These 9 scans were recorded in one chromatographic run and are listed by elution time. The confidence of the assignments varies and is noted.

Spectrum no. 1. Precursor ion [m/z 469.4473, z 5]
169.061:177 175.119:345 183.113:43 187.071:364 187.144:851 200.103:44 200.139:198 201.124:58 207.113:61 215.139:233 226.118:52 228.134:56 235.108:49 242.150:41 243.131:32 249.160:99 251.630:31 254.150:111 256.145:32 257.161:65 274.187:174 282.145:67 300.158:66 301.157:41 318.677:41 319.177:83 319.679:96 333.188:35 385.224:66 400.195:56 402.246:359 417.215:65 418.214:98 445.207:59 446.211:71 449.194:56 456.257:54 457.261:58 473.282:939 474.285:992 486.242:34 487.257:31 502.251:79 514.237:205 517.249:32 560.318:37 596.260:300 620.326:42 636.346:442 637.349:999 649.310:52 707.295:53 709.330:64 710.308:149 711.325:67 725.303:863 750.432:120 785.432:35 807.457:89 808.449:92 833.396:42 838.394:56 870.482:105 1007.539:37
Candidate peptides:
  RDQNYPGAIAIHHPNVAEK[+57.0215]R (confidence 35%)
  something unlisted (confidence 65%)
Fragment matches: 175.119 y1, 560.318 y4, 870.482 y7, 1007.539 y8, 785.432 y14 2+, 400.195 b3, 514.237 b4, 486.242 a4

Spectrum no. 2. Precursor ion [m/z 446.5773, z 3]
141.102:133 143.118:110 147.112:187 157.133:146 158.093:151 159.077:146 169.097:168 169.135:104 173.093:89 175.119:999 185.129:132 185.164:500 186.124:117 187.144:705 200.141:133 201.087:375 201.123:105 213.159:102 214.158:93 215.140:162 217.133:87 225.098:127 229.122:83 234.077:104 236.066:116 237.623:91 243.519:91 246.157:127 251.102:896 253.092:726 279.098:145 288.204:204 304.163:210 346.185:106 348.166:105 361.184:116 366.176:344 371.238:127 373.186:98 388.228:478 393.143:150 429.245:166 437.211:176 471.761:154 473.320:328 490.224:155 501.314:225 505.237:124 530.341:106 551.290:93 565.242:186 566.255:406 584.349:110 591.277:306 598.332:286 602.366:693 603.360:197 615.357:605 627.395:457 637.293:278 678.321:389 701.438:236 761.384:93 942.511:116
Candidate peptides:
  DHIAEAVEK[+57.0215]IR (confidence 75%)
  something unlisted (confidence 25%)
Fragment matches: 175.119 y1, 288.204 y2, 473.320 y3, 602.366 y4, 701.438 y5, 253.092 b2, 366.176 b3, 437.211 b4, 566.255 b5, 637.293 b6, 158.093 y1-NH3, 584.349 y4-H2O, 348.166 b3-H2O, 225.098 a2

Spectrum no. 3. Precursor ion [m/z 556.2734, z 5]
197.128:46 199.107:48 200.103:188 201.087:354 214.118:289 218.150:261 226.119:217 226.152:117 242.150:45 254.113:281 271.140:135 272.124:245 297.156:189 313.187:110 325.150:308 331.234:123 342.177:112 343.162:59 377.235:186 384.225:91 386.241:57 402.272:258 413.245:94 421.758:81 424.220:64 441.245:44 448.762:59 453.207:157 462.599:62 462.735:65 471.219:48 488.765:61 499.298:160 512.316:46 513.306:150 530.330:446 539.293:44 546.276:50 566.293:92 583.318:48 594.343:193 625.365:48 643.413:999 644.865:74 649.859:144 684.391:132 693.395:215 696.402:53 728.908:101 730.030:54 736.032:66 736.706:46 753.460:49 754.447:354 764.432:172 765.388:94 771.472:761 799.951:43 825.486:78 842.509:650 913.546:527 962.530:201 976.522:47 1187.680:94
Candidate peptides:
  NADGTIYQRPFGGHTAN[+0.9840]YGEKPVQR (confidence 45%)
  N[+0.9840]ADGTIYQRPFGGHTANYGEKPVQR (confidence 10%)
  something unlisted (confidence 45%)
The fragments leave the site open.
Fragment matches for the leading candidate: 499.298 y4, 976.522 y8, 488.765 y8 2+, 546.276 y9 2+, 736.032 y19 3+

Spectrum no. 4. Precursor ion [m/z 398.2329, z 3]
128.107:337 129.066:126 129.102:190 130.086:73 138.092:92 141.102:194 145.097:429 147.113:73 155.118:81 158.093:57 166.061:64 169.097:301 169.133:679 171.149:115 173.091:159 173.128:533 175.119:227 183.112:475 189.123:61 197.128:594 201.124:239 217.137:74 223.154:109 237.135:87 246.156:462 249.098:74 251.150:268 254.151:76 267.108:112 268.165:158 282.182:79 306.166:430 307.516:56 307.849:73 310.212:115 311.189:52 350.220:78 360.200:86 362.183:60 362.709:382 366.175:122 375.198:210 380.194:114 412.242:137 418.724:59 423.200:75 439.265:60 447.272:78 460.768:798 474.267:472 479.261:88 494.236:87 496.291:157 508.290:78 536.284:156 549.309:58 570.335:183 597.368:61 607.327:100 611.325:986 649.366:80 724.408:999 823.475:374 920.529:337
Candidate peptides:
  VTAPVLHVEAR as its M+1 isotope (confidence 99%)
Intensity explained: 79%
Bond coverage: 9 of 10
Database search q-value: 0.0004
Protein match: Hydrolase, alpha/beta fold family (Rmet_1062, Q1LPH8)
Residues whose order the peaks leave open: V1-T2
Fragment matches: 175.119 y1, 246.156 y2, 375.198 y3, 474.267 y4, 611.325 y5, 306.166 y5 2+, 724.408 y6, 362.709 y6 2+, 823.475 y7, 412.242 y7 2+, 920.529 y8, 460.768 y8 2+, 307.516 y8 3+, 496.291 y9 2+, 201.124 b2, 158.093 y1-NH3, 183.112 b2-H2O, 254.151 b3-H2O, 173.128 a2, 141.102 AP-CO internal, 145.097 TA-CO internal, 169.097 AP internal, 169.133 PV-CO internal, 173.091 TA internal, 197.128 PV internal, 223.154 LH-CO internal, 237.135 HV internal, 251.150 LH internal, 268.165 APV internal, 310.212 PVL internal, 350.220 VLH internal, 366.175 HVE internal, 447.272 PVLH internal, 479.261 LHVE internal, 307.849 y8 3+ iso1

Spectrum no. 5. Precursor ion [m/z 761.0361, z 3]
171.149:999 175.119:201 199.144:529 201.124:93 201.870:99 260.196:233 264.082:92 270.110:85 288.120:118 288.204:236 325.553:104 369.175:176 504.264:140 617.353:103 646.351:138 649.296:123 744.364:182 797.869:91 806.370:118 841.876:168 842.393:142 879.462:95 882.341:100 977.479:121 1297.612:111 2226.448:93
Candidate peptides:
  VVESAIANAEH[+57.0215]NEGADIDELK (confidence 30%)
  something unlisted (confidence 70%)
Fragment matches: 260.196 y2, 504.264 y4, 617.353 y5, 1297.612 y11, 649.296 y11 2+, 806.370 y14 2+, 841.876 y15 2+, 977.479 y18 2+, 199.144 b2, 171.149 a2, 270.110 ESA-H2O internal, 288.120 ESA internal

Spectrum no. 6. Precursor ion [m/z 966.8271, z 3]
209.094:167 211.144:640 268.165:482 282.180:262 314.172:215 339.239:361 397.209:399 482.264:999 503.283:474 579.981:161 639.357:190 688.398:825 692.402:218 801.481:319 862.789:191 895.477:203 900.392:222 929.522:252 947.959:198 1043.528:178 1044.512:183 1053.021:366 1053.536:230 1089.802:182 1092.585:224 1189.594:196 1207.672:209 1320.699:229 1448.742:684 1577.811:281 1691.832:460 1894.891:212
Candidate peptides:
  LAEPLGVDPIAMNEGANNYQIK[+57.0215]DQLK (confidence 40%)
  something unlisted (confidence 60%)
Fragment matches: 503.283 y4, 688.398 y5, 801.481 y6, 1092.585 y8, 1320.699 y10, 1448.742 y12, 1577.811 y13, 1691.832 y14, 314.172 b3, 1043.528 y18-H2O 2+, 1189.594 b22-H2O 2+, 268.165 PLG internal, 282.180 PIA internal, 397.209 EPLG internal, 482.264 PLGVD internal

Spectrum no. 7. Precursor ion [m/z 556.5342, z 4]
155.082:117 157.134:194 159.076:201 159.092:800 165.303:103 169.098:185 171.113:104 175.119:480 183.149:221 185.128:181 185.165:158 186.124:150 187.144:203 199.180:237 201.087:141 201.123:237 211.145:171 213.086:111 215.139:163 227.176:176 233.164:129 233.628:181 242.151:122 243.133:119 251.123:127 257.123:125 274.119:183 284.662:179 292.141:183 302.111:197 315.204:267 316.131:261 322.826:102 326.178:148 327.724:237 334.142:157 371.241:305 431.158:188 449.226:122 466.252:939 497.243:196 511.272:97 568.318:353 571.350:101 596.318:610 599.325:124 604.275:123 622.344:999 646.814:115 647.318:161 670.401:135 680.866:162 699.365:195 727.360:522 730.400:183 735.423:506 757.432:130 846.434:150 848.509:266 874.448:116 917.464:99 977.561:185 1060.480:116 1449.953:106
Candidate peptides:
  GERPGVMFADWELIGVPH[+57.0215]R (confidence 75%)
  something unlisted (confidence 25%)
Fragment matches: 175.119 y1, 466.252 y3, 233.628 y3 2+, 622.344 y5, 735.423 y6, 848.509 y7, 977.561 y8, 497.243 b5, 596.318 b6, 727.360 b7, 1060.480 b10, 449.226 y3-NH3, 159.076 a2, 568.318 a6, 699.365 a7, 155.082 PG internal, 171.113 IG internal, 199.180 LI-CO internal, 215.139 EL-CO internal, 227.176 LI internal, 243.133 EL internal, 274.119 DW-CO internal, 292.141 PH[+57.0215] internal, 302.111 DW internal, 316.131 WE internal, 334.142 FAD internal, 431.158 DWE internal, 159.092 imm(W)

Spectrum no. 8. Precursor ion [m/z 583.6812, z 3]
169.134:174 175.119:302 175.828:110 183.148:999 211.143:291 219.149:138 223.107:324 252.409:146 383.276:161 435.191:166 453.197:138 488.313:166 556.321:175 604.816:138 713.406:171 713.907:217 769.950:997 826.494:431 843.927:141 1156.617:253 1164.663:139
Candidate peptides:
  PILLRPVDDLELTVR (confidence 90%)
Intensity explained: 69%
Bond coverage: 6 of 14
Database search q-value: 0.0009
Protein match: DNA-directed RNA polymerase subunit alpha (rpoA, Q1LI63)
Residues whose order the peaks leave open: L4-R5, P6-E11, L12-V14
Fragment matches: 175.119 y1, 488.313 y4, 1156.617 y10, 713.406 y12 2+, 769.950 y13 2+, 826.494 y14 2+, 211.143 b2, 183.148 a2, 383.276 LLR internal, 713.907 y12 2+ iso1

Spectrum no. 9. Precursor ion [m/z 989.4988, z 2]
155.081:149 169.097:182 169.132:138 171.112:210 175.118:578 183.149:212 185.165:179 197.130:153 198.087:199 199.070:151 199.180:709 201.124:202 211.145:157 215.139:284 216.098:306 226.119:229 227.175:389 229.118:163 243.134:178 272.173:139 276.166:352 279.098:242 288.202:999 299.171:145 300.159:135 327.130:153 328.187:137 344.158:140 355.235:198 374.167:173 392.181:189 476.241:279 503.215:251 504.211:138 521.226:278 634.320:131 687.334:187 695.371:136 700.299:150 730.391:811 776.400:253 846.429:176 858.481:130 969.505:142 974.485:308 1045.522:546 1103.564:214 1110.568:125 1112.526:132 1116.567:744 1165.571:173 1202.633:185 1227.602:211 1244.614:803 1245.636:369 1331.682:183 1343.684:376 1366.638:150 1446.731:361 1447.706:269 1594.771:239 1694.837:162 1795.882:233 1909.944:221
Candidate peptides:
  ELYDLVQAAQDAAIAETR as its M+1 isotope (confidence 99%)
Intensity explained: 35%
Bond coverage: 11 of 17
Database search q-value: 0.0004
Protein match: Xaa-Pro aminopeptidase (pepP, Q1LRA8)
Residues whose order the peaks leave open: E1-L2, Y3-D4, D11-I14, A15-E16
Fragment matches: 175.118 y1, 276.166 y2, 476.241 y4, 846.429 y8, 974.485 y9, 1045.522 y10, 1116.567 y11, 1244.614 y12, 1343.684 y13, 243.134 b2, 521.226 b4, 1227.602 y12-NH3, 503.215 b4-H2O, 215.139 a2, 299.171 VQA internal, 328.187 DLV internal, 392.181 LYD internal

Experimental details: Biological source: Cupriavidus metallidurans CH34. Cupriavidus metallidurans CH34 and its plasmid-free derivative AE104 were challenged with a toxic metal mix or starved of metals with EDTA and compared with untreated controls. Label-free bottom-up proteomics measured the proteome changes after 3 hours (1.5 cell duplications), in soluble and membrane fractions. Experimental condition: medium: Tris-buffered mineral salt medium with sodium gluconate. enzyme=trypsin. The mass spectrometer used was Orbitrap Exploris 480, with HCD as the fragmentation method.